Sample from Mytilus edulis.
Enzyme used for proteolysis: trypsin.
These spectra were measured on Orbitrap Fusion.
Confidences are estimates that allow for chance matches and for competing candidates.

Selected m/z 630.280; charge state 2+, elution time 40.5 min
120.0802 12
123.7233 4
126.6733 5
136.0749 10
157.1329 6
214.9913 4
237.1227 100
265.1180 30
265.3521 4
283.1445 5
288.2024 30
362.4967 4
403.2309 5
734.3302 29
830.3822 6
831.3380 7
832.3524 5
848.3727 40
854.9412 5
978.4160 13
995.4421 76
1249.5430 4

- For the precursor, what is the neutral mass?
  It comes to 1258.545 Da, via (m/z − 1.00728) × 2.

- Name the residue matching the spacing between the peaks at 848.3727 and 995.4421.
  Delta = 147.0694; match: phenylalanine (F) (residue mass 147.0684).

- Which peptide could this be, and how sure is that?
  TYFNSEDDLR
Estimated probability: 99%

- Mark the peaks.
  237.1227 a2, 995.4421 y8, 848.3727 y7, 288.2024 y2, 265.1180 b2, 734.3302 y6, 978.4160 y8-NH3, 120.0802 immonium F, 136.0749 immonium Y, 403.2309 y3